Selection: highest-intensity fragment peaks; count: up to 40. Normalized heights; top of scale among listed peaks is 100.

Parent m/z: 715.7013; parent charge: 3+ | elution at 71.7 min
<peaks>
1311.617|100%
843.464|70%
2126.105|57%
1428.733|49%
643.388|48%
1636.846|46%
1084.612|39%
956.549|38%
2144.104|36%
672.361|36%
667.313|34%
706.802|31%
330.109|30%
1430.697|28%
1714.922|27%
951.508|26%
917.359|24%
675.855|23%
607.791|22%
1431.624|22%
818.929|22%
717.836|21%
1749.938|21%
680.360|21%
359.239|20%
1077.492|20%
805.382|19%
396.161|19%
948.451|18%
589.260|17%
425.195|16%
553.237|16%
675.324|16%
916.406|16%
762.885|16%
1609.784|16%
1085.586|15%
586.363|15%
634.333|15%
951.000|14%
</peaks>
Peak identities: {"396.16": "b(3)", "607.79": "y(11)^2+", "818.93": "y(15)^2+", "948.45": "y(9)", "1077.49": "y(10)", "1311.62": "y(12)", "1636.85": "y(15)", "1749.94": "y(16)"}
Shortlist:
  TYMLLVLPHEGASLQDTEK, good
Mods: none; Formula: C95H153N23O31S; Error: -0.1 ppm; Explained intensity: 24%; Cleavages seen: 6 of 18; Order not fixed by the main ion series: T1-M3, L5-L7, G11-K19

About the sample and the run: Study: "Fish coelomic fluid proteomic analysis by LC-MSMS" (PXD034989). Enzyme used for proteolysis: trypsin. Tandem mass spectra were obtained on timsTOF Pro.